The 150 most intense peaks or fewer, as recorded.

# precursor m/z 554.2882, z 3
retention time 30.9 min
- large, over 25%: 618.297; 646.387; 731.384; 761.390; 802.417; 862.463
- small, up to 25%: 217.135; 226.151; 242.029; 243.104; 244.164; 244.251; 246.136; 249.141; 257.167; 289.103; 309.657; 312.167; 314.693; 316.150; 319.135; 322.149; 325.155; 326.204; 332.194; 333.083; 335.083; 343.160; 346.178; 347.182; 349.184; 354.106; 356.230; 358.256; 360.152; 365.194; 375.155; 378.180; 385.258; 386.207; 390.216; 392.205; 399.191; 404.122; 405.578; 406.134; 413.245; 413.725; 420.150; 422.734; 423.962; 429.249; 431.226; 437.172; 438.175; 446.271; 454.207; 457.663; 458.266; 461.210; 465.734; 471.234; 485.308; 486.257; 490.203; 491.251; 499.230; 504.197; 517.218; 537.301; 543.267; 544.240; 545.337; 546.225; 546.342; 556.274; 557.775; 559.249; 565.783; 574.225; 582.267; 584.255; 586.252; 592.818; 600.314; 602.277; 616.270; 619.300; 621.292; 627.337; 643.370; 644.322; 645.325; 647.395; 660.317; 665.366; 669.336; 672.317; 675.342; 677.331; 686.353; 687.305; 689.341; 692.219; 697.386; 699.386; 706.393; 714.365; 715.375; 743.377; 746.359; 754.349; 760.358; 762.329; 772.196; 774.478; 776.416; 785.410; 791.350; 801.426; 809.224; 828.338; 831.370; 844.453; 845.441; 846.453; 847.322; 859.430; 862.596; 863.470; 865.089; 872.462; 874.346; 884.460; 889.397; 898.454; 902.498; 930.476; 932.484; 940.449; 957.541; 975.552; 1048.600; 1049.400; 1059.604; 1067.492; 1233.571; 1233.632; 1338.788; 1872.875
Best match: KNNNFIAVDC(+57.02)GAIPK (99%)
Mods: carbamidomethylation on C10
Theoretical neutral mass: 1659.8403 Da
Precursor error: +1.5 ppm
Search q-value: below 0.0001
Interpreted peaks: 244.16 y2, 309.66 b5++, 332.19 int FIA, 333.08 int DC(+57.02)G, 404.12 int DC(+57.02)GA, 454.21 b4-NH3, 465.73 y9++, 471.23 b4, 485.31 y5, 490.20 int NNNF, 618.30 b5, 619.30 b5 isotope, 644.32 y12-NH3++, 714.37 b6-NH3, 731.38 b6, 760.36 y7, 802.42 b7, 859.43 y8, 884.46 b8-NH3, 930.48 y9, 1233.57 b11

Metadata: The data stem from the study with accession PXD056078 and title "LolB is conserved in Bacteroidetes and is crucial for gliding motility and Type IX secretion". Sample source (organism): Flavobacterium johnsoniae. Cleavage enzyme: trypsin. The peptides were measured on timsTOF Pro.